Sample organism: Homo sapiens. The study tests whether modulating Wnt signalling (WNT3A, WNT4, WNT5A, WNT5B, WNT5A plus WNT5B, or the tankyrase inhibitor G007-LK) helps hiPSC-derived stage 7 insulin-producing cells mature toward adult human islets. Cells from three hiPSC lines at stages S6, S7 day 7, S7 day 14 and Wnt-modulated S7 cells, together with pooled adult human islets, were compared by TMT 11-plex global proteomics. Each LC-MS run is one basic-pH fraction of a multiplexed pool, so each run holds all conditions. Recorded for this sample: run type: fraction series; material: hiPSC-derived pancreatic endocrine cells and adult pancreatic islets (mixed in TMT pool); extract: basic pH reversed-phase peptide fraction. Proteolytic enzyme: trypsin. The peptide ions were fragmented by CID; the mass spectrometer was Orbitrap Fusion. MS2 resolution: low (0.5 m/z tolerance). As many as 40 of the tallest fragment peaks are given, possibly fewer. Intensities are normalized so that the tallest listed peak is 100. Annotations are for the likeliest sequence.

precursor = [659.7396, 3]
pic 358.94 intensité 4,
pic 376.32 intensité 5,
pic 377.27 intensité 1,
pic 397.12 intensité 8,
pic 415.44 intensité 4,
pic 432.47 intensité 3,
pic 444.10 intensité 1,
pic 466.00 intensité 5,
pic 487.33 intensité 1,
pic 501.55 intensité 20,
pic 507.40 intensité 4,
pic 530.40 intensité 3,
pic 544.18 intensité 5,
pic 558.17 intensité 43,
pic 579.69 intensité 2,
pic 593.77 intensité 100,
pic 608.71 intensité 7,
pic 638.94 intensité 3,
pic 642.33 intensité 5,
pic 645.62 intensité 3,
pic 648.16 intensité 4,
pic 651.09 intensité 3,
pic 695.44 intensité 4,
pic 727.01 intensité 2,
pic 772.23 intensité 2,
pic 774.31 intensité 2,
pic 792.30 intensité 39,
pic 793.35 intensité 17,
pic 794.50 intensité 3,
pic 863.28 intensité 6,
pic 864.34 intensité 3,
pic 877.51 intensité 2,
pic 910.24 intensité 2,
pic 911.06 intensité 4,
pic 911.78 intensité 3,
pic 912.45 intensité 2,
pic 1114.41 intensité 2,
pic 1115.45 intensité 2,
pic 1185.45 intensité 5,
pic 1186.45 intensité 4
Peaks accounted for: y1 +K[TMT6plex] = 376.32 | y7^2+ = 501.55 | y8^2+ +I = 558.17 | b2^2+ +[TMT6plex]-K[TMT6plex]E = 358.94 | b3^2+ +M[Oxidation] = 432.47 | b7^2+ = 645.62 | b10-H2O^2+ = 792.30 | y1 M+1 = 377.27
Peptide: [TMT6plex]-K[TMT6plex]EM[Oxidation]ISLLSPQK[TMT6plex] - 40%